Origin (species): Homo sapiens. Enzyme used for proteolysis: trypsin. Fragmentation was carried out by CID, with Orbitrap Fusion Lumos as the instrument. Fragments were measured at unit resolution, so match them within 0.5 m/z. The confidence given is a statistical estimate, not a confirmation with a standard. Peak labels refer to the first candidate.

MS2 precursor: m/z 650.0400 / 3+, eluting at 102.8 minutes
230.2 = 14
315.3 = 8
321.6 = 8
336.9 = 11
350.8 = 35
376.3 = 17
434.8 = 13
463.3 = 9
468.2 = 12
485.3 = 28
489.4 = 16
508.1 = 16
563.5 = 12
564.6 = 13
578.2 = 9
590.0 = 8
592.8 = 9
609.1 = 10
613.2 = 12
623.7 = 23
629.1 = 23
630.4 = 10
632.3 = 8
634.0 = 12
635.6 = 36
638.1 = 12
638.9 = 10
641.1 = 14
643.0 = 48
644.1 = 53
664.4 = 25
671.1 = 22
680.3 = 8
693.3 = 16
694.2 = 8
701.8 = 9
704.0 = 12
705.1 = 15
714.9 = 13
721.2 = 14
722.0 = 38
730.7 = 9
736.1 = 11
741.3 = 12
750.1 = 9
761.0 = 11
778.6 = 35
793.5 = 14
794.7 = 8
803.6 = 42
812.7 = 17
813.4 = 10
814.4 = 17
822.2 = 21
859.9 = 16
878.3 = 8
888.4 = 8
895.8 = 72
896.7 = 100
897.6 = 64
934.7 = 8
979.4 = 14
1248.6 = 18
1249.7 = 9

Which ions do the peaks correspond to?
563.5 -> y_5, 664.4 -> y_6 +T, 793.5 -> y_7 +E, 979.4 -> y_8 +W, 1248.6 -> y_11 +PAT, 803.6 -> y_12^2 +K[TMT6plex], 350.8 -> b_2^2 +[TMT6plex]-IK[TMT6plex], 434.8 -> b_4^2 +PA, 485.3 -> b_5^2 +T, 643.0 -> b_7^2 +WE, 722.0 -> b_9^2 +TG, 778.6 -> b_10^2 +I, 822.2 -> b_11^2 +S, 634.0 -> b_7-H2O^2, 315.3 -> a_1, 644.1 -> precursor-H2O^3, 794.7 -> y_7 13C, 1249.7 -> y_11 13C

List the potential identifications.
[TMT6plex]-IK[TMT6plex]PATWETGISMR, confident

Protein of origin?
Neuropilin-1 (NRP1, O14786), residues 406 to 418.

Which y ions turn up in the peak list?
y5, y6, y7, y8, y11 and y12.

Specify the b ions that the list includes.
b2, b4, b5, b7, b9, b10 and b11.

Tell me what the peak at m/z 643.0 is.
Assignment for m/z 643.0: b_7^2, i.e. the first 7 residues (IKPATWE), charge 2+.